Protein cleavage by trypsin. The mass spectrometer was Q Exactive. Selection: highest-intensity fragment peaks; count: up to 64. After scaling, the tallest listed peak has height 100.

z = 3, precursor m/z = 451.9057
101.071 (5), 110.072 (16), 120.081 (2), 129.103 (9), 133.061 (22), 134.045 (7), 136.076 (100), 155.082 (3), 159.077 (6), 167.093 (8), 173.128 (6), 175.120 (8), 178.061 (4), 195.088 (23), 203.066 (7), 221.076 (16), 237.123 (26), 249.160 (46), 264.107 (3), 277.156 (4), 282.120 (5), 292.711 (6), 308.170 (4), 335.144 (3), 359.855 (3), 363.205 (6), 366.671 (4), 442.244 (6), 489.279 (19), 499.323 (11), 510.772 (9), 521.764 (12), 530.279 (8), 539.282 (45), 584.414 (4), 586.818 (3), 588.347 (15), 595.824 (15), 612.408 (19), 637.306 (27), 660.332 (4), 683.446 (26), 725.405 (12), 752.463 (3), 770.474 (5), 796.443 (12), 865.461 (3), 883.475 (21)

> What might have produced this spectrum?
  YIGHSAHVTNVR [firm, 99%]

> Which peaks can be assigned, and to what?
* 175.120 = y1
* 489.279 = y4
* 588.347 = y5
* 725.405 = y6
* 363.205 = y6(2+)
* 796.443 = y7
* 883.475 = y8
* 442.244 = y8(2+)
* 510.772 = y9(2+)
* 539.282 = y10(2+)
* 359.855 = y10(3+)
* 595.824 = y11(2+)
* 277.156 = b2
* 865.461 = y8-18
* 530.279 = y10-18(2+)
* 586.818 = y11-18(2+)
* 249.160 = a2
* 159.077 = int(SA)
* 167.093 = int(GH-28)
* 195.088 = int(GH)
* 264.107 = int(GHS-18)
* 282.120 = int(GHS)
* 308.170 = int(IGH)
* 110.072 = immonium H
* 136.076 = immonium Y